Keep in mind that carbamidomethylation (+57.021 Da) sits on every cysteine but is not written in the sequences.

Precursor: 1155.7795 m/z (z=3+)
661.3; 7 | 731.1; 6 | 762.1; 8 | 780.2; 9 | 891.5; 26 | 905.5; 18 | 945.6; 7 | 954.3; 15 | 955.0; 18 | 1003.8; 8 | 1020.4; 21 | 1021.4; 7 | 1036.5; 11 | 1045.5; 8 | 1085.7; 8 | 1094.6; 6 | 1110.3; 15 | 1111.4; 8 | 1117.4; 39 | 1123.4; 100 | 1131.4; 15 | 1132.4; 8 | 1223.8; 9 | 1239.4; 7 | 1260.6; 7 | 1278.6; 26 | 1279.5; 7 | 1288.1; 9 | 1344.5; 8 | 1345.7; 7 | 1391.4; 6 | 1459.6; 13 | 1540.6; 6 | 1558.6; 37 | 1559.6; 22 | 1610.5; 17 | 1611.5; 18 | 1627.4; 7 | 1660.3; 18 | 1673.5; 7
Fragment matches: 661.3 y6 | 891.5 y8 | 1020.4 y9 | 1278.6 y11 | 1673.5 y14 | 954.3 y16++ | 1003.8 y17++ | 1344.5 b12 | 1459.6 b13 | 1558.6 b14 | 780.2 b14++ | 1094.6 b19++ | 1223.8 b21++ | 1288.1 b22++ | 1610.5 b28++ | 1660.3 b29++ | 1131.4 y10-H2O | 1260.6 y11-H2O | 905.5 y16-H3PO4++ | 945.6 y16-H2O++ | 1540.6 b14-H2O | 1045.5 b19-H3PO4++ | 1110.3 b20-H3PO4++ | 1117.4 y19-H2O++ or y19-NH3++ | 1123.4 p-H3PO4+++ | 1021.4 y9 M+1 | 1279.5 y11 M+1 | 1559.6 b14 M+1
Top hit: STTNHPFGEDEEDVSFS(+79.97)DLEEEDDNEGDVK - weak; else STTNHPFGEDEEDVS(+79.97)FSDLEEEDDNEGDVK - very weak
The site of the modification is ambiguous.

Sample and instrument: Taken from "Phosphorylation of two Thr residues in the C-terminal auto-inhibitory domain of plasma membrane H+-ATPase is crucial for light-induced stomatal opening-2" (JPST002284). Sample source (organism): Arabidopsis thaliana. Recorded for this sample: material: guard cell protoplasts; extract: phosphopeptide enrichment (HAMMOC titania). The protein sample was treated with trypsin for digestion. Instrument | LTQ Orbitrap. Fragments were measured at unit resolution, so match them within 0.5 m/z.